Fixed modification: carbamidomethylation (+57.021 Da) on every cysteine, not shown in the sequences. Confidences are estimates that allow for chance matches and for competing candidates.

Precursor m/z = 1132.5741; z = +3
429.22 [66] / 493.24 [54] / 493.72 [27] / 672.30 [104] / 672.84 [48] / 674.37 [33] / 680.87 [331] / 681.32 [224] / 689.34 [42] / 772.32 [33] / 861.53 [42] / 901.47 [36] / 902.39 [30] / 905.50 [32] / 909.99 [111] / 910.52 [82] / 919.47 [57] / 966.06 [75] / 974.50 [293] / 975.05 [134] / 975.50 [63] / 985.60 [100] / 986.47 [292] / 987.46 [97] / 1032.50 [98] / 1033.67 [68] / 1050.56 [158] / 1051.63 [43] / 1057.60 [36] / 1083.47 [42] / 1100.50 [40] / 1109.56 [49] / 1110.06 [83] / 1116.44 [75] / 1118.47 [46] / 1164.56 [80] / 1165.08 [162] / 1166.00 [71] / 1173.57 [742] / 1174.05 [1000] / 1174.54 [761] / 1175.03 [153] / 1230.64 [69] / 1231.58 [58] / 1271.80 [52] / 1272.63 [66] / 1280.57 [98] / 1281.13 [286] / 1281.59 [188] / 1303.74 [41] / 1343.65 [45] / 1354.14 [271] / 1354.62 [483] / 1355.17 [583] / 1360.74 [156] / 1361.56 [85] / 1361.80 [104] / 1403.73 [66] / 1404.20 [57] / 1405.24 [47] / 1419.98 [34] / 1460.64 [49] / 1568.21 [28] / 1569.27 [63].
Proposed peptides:
* FLSQNVFTIPWDEPVFDPYDIREINGRK - confident, 99%
PTMs: none | Chemical formula: C158H231N39O45 | Monoisotopic mass: 3394.6986 Da | Precursor mass error: +0.5 ppm | Explained intensity: 40% | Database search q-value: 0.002 | Precursor neutral mass: 3394.700 Da
Labelled peaks:
429.22 [66] none / 493.24 [54] none / 493.72 [27] none / 672.30 [104] b6-NH3 / 672.84 [48] none / 674.37 [33] none / 680.87 [331] y11^2 / 681.32 [224] none / 689.34 [42] b6 / 772.32 [33] none / 861.53 [42] y14^2 / 901.47 [36] none / 902.39 [30] none / 905.50 [32] none / 909.99 [111] y15^2 / 910.52 [82] none / 919.47 [57] b8-H2O / 966.06 [75] none / 974.50 [293] y16^2 or y24^3 / 975.05 [134] none / 975.50 [63] none / 985.60 [100] y8 / 986.47 [292] none / 987.46 [97] none / 1032.50 [98] b9-H2O or y17^2 / 1033.67 [68] none / 1050.56 [158] b9 / 1051.63 [43] b9 M+1 / 1057.60 [36] none / 1083.47 [42] none / 1100.50 [40] y9 / 1109.56 [49] none / 1110.06 [83] none / 1116.44 [75] none / 1118.47 [46] none / 1164.56 [80] y19-H2O^2 / 1165.08 [162] none / 1166.00 [71] none / 1173.57 [742] none / 1174.05 [1000] y19^2 / 1174.54 [761] none / 1175.03 [153] none / 1230.64 [69] none / 1231.58 [58] none / 1271.80 [52] none / 1272.63 [66] none / 1280.57 [98] none / 1281.13 [286] y21^2 / 1281.59 [188] none / 1303.74 [41] none / 1343.65 [45] y11-NH3 / 1354.14 [271] none / 1354.62 [483] y22^2 / 1355.17 [583] none / 1360.74 [156] y11 / 1361.56 [85] y11 M+1 / 1361.80 [104] none / 1403.73 [66] y23^2 / 1404.20 [57] none / 1405.24 [47] none / 1419.98 [34] none / 1460.64 [49] none / 1568.21 [28] y26^2 / 1569.27 [63] none.

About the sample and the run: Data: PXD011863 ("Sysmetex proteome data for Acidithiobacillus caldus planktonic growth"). This one is from Acidithiobacillus caldus. Recorded for this sample: material: planktonic cells. The proteins were cleaved with trypsin. MS used: LTQ Orbitrap Elite. Fragment tolerance: 0.5 m/z.